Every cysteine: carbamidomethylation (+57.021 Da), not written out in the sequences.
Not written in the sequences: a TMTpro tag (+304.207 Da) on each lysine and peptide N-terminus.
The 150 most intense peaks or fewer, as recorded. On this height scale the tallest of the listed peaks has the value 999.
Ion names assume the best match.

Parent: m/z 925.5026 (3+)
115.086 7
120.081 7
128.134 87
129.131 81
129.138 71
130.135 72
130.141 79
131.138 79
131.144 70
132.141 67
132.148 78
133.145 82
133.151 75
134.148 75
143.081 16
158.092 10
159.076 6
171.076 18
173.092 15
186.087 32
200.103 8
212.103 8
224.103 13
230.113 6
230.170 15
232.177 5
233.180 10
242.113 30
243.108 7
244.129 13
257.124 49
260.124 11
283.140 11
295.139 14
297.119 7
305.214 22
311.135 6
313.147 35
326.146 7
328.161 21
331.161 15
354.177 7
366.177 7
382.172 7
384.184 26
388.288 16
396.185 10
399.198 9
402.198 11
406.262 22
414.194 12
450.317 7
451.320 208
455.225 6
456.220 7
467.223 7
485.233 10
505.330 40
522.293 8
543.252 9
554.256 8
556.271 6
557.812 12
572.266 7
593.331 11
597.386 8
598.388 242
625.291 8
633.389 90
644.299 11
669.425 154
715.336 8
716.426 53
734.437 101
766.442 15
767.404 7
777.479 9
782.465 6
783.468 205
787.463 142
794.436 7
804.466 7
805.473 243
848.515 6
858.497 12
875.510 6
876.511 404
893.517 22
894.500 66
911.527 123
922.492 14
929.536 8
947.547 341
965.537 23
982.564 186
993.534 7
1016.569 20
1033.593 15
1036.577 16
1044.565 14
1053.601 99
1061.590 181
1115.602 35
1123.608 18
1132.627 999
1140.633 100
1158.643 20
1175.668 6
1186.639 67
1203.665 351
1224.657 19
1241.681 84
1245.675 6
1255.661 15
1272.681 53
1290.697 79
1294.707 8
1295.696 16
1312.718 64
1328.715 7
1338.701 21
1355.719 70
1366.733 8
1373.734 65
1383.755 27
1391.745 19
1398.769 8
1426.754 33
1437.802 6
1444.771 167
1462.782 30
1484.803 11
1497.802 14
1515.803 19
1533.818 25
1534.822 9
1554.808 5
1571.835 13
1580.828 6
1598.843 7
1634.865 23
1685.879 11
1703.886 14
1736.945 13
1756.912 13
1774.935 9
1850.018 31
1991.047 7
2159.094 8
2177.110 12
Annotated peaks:
  115.086 int. AA-CO
  120.081 Imm-F
  128.134 reporter ion
  129.131 reporter ion
  129.138 reporter ion
  130.135 reporter ion
  130.141 reporter ion
  131.138 reporter ion
  131.144 reporter ion
  132.141 reporter ion
  132.148 reporter ion
  133.145 reporter ion
  133.151 reporter ion
  134.148 reporter ion
  143.081 int. AA
  158.092 int. AN-CO
  159.076 int. AS
  173.092 int. TA
  186.087 int. AN
  200.103 int. AQ
  212.103 int. QT-H2O
  230.113 int. QT
  242.113 int. AST-H2O
  243.108 int. QN
  244.129 int. TAA
  257.124 int. AAN
  260.124 int. AST
  305.214 intact tag
  328.161 int. AAAN
  331.161 int. AAST
  406.262 b1
  451.320 y1
  505.330 b2
  598.388 y2
  633.389 b3
  669.425 y3
  716.426 b4-H2O
  734.437 b4
  766.442 y4-NH3
  777.479 a5
  783.468 y4
  787.463 b5-H2O
  805.473 b5
  848.515 a6
  858.497 b6-H2O
  876.511 b6
  894.500 y5-NH3
  911.527 y5
  929.536 b7-H2O
  947.547 b7
  965.537 y6-NH3
  982.564 y6
  1033.593 a8
  1036.577 y7-NH3
  1044.565 b8-NH3
  1053.601 y7
  1061.590 b8
  1115.602 b9-NH3
  1123.608 y8-NH3
  1132.627 b9
  1140.633 y8
  1175.668 a10
  1186.639 b10-NH3
  1203.665 b10
  1224.657 y9-NH3
  1241.681 y9
  1272.681 b11-H2O
  1290.697 b11
  1294.707 y10-H2O
  1295.696 y10-NH3
  1312.718 y10
  1366.733 y11-NH3
  1373.734 b12-H2O
  1383.755 y11
  1391.745 b12
  1444.771 b13-H2O
  1462.782 b13
  1484.803 y12
  1515.803 b14-H2O
  1533.818 b14
  1534.822 b14 isotope
  1554.808 y13-NH3
  1571.835 y13
  1634.865 b15
  1703.886 b16-H2O
  1774.935 b17-H2O
  2159.094 b21-H2O
  2177.110 b21
Best hit: TVQTAAANAASTAATSAAQNAFK (0.99)
PTMs: only the fixed ones
Matched intensity: 90%
Cleavages seen: 22 of 22
Organism: Rattus norvegicus
Observed mass: 2773.486 Da
Stretches of unproven order: none

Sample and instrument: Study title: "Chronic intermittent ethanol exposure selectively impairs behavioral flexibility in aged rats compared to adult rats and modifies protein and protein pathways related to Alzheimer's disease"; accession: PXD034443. Organism(s): Rattus norvegicus. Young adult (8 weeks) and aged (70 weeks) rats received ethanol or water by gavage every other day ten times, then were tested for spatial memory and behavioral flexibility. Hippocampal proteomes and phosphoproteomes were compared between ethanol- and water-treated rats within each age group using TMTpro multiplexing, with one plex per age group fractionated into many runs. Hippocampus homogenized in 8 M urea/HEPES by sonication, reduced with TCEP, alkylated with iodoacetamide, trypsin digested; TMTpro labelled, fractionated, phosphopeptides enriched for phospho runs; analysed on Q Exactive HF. The sample: material: hippocampus; time: aged (70 weeks old at start); tmt mix: ethanol gavage and water gavage rats; fraction: 8. The proteins were cleaved with trypsin. Source instrument: Q Exactive HF.